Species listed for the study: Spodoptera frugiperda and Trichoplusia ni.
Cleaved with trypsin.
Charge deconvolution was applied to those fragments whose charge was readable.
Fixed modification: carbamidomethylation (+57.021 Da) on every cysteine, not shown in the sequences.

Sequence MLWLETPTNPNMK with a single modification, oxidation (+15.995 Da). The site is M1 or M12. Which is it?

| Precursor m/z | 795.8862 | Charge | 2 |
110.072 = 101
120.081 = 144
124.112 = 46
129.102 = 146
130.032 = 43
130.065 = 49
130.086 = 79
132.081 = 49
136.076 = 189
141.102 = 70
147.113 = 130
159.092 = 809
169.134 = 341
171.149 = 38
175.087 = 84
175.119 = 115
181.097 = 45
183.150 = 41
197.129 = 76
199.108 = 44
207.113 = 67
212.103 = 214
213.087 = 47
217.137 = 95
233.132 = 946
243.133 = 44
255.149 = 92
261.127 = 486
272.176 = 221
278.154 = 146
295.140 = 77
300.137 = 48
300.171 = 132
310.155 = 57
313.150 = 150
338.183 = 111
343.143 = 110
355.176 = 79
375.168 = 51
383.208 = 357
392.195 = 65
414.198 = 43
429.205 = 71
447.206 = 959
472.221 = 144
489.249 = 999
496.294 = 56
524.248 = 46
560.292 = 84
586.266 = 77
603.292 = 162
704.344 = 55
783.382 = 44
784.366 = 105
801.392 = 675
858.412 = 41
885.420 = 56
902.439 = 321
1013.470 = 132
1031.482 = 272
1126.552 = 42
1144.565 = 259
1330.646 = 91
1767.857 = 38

The ion evidence from b3 at 447.206, y4 at 489.249 and y7 at 801.392 matches a modified M1 and not a modification on M12. Modification site M1, peptide M(+15.99)LWLETPTNPNMK.

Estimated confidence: 99%
Labelled peaks:
* 147.113 = y1
* 278.154 = y2
* 392.195 = y3
* 489.249 = y4
* 603.292 = y5
* 704.344 = y6
* 801.392 = y7
* 902.439 = y8
* 1031.482 = y9
* 1144.565 = y10
* 1330.646 = y11
* 261.127 = b2
* 447.206 = b3
* 560.292 = b4
* 129.102 = y1-H2O
* 130.086 = y1-NH3
* 375.168 = y3-NH3
* 472.221 = y4-NH3
* 586.266 = y5-NH3
* 783.382 = y7-H2O
* 784.366 = y7-NH3
* 885.420 = y8-NH3
* 1013.470 = y9-H2O
* 1126.552 = y10-H2O
* 197.129 = b2-CH4SO
* 383.208 = b3-CH4SO
* 496.294 = b4-CH4SO
* 233.132 = a2
* 181.097 = internal TP-H2O
* 199.108 = internal TP
* 212.103 = internal NP
* 243.133 = internal LE
* 272.176 = internal LW-CO
* 295.140 = internal PTN-H2O
* 300.171 = internal LW
* 313.150 = internal PTN
* 343.143 = internal PNM
* 414.198 = internal TPTN
* 524.248 = internal PTNPN
* 159.092 = imm. W